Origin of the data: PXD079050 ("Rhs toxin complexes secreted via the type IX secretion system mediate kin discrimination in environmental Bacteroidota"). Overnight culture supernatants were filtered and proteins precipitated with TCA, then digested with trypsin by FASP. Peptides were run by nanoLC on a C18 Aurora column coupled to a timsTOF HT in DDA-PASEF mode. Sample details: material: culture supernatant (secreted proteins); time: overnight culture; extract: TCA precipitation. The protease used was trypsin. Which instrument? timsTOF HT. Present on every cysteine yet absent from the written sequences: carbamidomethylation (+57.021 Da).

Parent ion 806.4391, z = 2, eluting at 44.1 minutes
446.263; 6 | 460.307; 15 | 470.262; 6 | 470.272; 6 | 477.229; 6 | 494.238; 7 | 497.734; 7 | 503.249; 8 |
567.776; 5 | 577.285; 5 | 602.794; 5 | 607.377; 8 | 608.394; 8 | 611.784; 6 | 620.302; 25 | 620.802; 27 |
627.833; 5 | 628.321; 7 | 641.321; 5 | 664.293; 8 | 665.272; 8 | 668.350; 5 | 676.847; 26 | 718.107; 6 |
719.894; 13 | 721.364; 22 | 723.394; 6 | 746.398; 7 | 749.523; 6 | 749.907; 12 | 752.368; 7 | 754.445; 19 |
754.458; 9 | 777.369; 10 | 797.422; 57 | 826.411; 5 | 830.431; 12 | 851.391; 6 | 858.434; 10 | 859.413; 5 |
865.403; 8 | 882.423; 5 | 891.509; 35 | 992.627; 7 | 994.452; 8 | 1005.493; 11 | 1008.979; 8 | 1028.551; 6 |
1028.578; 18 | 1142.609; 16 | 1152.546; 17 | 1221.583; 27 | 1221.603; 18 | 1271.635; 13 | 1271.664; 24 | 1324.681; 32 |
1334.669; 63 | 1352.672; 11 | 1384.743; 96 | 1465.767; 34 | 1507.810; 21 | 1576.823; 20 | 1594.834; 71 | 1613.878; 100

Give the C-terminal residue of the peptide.
Lysine, K.

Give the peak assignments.
460.307  y4
607.377  y5
754.445  y6
891.509  y7
446.263  y7++
1028.578  y8
1142.609  y9
1271.664  y10
1384.743  y11
470.262  b4
721.364  b6
858.434  b7
1005.493  b8
503.249  b8++
1152.546  b9
620.302  b10++
1352.672  b11
676.847  b11++
1465.767  b12
494.238  b8-H2O++
567.776  b9-H2O++
1221.583  b10-H2O
611.784  b10-NH3++
1334.669  b11-H2O
830.431  a7
1324.681  a11
797.422  precursor-H2O++
620.802  b10++ M+1

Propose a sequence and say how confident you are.
NILENHHFFSLIK, probability 99%

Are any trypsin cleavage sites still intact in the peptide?
No missed cleavages.

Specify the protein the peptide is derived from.
Histidine kinase (D1631_08565, A0A3M7TFV6), residues 37 to 49; it is shared, with other genes numbering 1.

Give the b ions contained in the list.
b4, b6, b7, b8, b9, b10, b11 and b12.